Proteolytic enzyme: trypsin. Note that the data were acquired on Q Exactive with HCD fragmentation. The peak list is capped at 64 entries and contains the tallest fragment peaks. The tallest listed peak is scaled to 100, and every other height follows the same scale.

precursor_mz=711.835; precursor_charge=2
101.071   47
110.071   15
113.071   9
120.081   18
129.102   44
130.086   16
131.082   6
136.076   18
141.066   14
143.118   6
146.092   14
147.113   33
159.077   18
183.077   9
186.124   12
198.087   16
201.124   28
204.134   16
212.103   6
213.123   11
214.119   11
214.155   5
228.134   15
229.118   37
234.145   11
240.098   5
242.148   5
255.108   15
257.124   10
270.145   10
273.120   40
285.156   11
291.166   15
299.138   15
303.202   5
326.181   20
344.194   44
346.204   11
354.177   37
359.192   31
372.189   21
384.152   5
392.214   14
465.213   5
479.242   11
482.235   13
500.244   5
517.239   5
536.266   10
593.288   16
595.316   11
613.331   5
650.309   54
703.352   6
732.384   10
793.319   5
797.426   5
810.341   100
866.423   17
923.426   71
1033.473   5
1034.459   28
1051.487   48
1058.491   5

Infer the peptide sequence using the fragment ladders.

In neutral form, the 2+ precursor at m/z 711.835 has a mass of 1421.655 Da.

Start at 19.018 (water plus a proton) and follow the y series from the C-terminus:
y1 147.113: +128.095 = K
y2 234.145: +87.032 = S
y3 291.166: +57.021 = G
y4 392.214: +101.048 = T
y5 479.242: +87.028 = S
y6 536.266: +57.024 = G
y7 593.288: +57.022 = G
y8 650.309: +57.021 = G
y9 810.341: +160.032 = C(+57.02)
y10 923.426: +113.085 = L/I
y11 1051.487: +128.061 = Q
From the final y ion to the whole peptide (MH+): 371.18 = an open gap

Stepping through the b ions from the N-terminus, beginning from a proton (1.007):
b2 159.077: +158.070 = maybe A + S, or G + T; order not shown
b? 273.120: +114.043 = maybe N, or G + G
b? 372.189: +99.069 = V
b? 500.244: +128.055 = Q
b? 613.331: +113.087 = L/I

Partial sequence: (158.070 Da)(114.043 Da)VQLC(cam)GGGSTGSK. L is written for L/I.

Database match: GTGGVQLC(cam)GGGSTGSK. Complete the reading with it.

Gap 158.070 -> GT (158.069)
Gap 114.043 -> GG (114.043)
Its calculated mass is 1421.657 Da, and the precursor gives 1421.655.

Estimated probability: 0.99
Peak annotations: imm. Q = 101.071, y1-H2O = 129.102, y1-NH3 = 130.086, a2 = 131.082, b2-H2O = 141.066, y1 = 147.113, b2 = 159.077, b3-H2O = 198.087, GGV internal = 214.119, QL-CO internal = 214.155, VQ internal = 228.134, y2 = 234.145, QL internal = 242.148, b4-H2O = 255.108, b4 = 273.120, GVQ internal = 285.156, y3 = 291.166, a5 = 344.194, b5-H2O = 354.177, b5 = 372.189, y4 = 392.214, y5 = 479.242, b6-H2O = 482.235, b6 = 500.244, y11-H2O(2+) = 517.239, y6 = 536.266, y7 = 593.288, b7-H2O = 595.316, b7 = 613.331, y8 = 650.309, y9-NH3 = 793.319, y9 = 810.341, y10 = 923.426, y11-H2O = 1033.473, y11-NH3 = 1034.459, y11 = 1051.487